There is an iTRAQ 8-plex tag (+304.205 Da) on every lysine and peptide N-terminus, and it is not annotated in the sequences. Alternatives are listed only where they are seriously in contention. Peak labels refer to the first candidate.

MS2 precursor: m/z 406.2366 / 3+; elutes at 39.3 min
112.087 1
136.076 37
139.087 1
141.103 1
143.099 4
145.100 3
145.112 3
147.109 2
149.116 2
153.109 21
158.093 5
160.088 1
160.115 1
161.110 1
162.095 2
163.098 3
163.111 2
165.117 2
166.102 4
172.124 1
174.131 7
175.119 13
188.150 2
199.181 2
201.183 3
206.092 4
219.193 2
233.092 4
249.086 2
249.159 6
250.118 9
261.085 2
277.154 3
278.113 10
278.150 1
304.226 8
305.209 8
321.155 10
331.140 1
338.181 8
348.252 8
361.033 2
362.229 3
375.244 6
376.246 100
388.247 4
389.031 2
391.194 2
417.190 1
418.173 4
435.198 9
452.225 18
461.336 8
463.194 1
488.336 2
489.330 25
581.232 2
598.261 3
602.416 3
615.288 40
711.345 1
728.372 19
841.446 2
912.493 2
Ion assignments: immonium R-NH3 at 112.087 | immonium Y at 136.076 | y(1)-NH3 at 158.093 | y(1) at 175.119 | int. LY-CO at 249.159 | int. YN-CO at 250.118 | int. LY at 277.154 | int. YN at 278.113 | tag ion at 305.209 | y(2)-NH3 at 321.155 | y(2) at 338.181 | a(1) at 348.252 | b(1) at 376.246 | int. LYN at 391.194 | y(3)-NH3 at 435.198 | y(3) at 452.225 | a(2) at 461.336 | b(2) at 489.330 | y(4)-NH3 at 598.261 | b(3) at 602.416 | y(4) at 615.288 | y(5)-NH3 at 711.345 | y(5) at 728.372 | y(6) at 841.446
Call: AILYNYR - 99%
PTMs: only the fixed ones
Elemental formula: C50[13C]7H89N14[15N]O14
Monoisotopic mass: 1215.6919 Da
Precursor error: -3.2 ppm
Matched intensity: 74%
Cleavages seen: 6 of 6
From protein: Complement C3 (C3, Q2UVX4)
Taxon: Bos taurus
Residues whose order the peaks leave open: none

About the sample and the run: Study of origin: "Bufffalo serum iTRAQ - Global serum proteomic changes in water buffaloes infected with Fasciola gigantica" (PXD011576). This one is from Bos taurus. Sample conditions: material: serum; extract: abundant protein depletion (ProteoMiner), tryptic peptides. Proteins were subjected to digestion with trypsin. The mass spectrometer used was LTQ Orbitrap, with HCD as the fragmentation method.